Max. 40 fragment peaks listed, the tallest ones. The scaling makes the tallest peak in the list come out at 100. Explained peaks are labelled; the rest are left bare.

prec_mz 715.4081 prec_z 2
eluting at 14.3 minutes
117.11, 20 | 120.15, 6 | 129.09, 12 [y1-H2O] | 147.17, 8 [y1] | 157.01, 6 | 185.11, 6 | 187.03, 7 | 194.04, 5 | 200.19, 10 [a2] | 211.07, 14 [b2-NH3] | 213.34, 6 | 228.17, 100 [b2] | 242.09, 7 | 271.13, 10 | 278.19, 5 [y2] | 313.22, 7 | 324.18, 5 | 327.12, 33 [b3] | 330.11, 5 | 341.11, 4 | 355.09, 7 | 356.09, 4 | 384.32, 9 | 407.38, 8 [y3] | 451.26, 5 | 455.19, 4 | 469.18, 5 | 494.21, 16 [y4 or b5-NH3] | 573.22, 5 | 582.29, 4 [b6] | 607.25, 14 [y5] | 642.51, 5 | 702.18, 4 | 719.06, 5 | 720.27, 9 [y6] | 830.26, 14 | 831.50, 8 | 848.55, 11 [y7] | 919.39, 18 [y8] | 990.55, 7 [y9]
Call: VQVLAAQLLSEMK (0.99)
Modified residues: none; Formula: C63H112N16O19S; Monoisotopic mass: 1428.8010 Da; Bond coverage: 10 of 12; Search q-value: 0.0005; Stretches of unproven order: V1-Q2, L9-S10

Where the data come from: The data also support Vero E6 genome annotation and spectral libraries for DIA and PRM assays of viral proteins. The proteins had been digested by trypsin. These spectra were measured on Orbitrap Fusion Lumos. Fragments were measured at unit resolution, so match them within 0.5 m/z.